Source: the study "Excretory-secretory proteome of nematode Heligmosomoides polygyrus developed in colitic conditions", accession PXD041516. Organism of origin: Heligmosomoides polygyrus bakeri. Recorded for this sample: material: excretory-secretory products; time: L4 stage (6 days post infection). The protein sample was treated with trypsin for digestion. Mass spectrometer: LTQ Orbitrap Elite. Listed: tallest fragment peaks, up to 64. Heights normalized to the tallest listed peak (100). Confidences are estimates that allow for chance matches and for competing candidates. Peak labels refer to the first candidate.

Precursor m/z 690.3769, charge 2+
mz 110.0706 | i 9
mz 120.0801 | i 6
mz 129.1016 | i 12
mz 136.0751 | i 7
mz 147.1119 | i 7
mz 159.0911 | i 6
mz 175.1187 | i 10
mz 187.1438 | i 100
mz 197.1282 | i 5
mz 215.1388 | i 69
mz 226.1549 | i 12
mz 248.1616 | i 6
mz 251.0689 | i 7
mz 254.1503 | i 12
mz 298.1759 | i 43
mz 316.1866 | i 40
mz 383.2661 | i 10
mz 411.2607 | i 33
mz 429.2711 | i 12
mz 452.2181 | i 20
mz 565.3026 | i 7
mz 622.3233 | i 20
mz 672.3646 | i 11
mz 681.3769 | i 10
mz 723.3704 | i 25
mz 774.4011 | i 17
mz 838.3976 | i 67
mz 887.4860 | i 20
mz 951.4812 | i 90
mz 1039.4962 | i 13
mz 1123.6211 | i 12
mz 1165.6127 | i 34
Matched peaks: y1 +K = 147.1119, y2 +T = 248.1616, y4 +GM(+15.99) = 452.2181, y5 +I = 565.3026, y6 +G = 622.3233, y7 +T = 723.3704, y8 +D = 838.3976, y9 +I = 951.4812, y11 +TI = 1165.6127, b2 +TL = 215.1388, b3 +T = 316.1866, b4 +I = 429.2711, y1-H2O = 129.1016, y8-CH4SO = 774.4011, y9-CH4SO = 887.4860, b2-H2O = 197.1282, b3-H2O = 298.1759, b4-H2O = 411.2607, a2 = 187.1438, p-H2O^2+ = 681.3769
Call: TLTIIDTGIGM(+15.99)TK (99%)
Elemental formula: C59H106N14O21S
Precursor error: +1.1 ppm
Bonds covered: 10 of 12
Source protein: Heat shock protein 90 (HPBE_LOCUS7885, A0A183FL08)
Location: 81-93
Species: Heligmosomoides polygyrus
Measured neutral mass: 1378.739 Da
Residues the ladder does not order: T1-L2, G10-M11